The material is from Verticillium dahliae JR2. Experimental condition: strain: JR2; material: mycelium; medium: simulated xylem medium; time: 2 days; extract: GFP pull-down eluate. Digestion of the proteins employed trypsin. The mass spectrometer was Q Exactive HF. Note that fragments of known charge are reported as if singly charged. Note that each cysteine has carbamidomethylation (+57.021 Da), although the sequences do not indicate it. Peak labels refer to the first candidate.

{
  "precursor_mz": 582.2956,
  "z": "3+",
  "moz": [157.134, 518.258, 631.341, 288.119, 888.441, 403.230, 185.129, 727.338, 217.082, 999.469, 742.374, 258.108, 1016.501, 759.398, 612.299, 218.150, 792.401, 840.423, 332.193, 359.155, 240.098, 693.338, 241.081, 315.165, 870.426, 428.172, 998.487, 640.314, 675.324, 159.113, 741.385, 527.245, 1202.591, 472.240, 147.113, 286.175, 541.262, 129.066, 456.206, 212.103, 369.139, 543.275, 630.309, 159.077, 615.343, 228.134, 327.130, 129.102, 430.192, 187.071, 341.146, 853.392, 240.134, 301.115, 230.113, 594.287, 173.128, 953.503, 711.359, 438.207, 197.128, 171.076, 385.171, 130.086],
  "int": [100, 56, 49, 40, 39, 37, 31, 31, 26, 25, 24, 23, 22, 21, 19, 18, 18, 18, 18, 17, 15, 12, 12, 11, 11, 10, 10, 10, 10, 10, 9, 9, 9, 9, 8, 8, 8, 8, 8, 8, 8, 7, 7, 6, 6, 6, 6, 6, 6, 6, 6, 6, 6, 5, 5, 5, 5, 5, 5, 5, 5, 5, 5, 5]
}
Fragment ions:
147.113: y1 +K
218.150: y2 +A
332.193: y3 +N
403.230: y4 +A
518.258: y5 +D
631.341: y6 +L
759.398: y7 +Q
888.441: y8 +E
1016.501: y9 +Q
1202.591: y11 +SV
185.129: b2 +AI
286.175: b3 +T
472.240: b5 +DA
543.275: b6 +A
630.309: b7 +S
129.102: y1-H2O
130.086: y1-NH3
315.165: y3-NH3
741.385: y7-H2O
742.374: y7-NH3
870.426: y8-H2O
998.487: y9-H2O
999.469: y9-NH3
612.299: b7-H2O
157.134: a2
159.077: int(AS)
187.071: int(DA)
212.103: int(AAS-H2O)
217.082: int(TD)
228.134: int(VQ)
230.113: int(AAS)
240.098: int(QE-H2O)
258.108: int(QE)
288.119: int(TDA)
301.115: int(DAN)
359.155: int(TDAA)
Candidates, best first:
1. AITDAASVQEQLDANAK (confident, 99%)
Modifications: none
Elemental formula: C72H121N21O29
Bond coverage: 14 of 16
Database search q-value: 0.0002
Source protein: 5-methyltetrahydropteroyltriglutamate--homocysteine S-methyltransferase (BJF96_g7492, A0A2J8FR33)
Protein positions: 368-384
Precursor neutral mass: 1743.865 Da
Order not fixed by the main ion series: A1-I2, D4-A5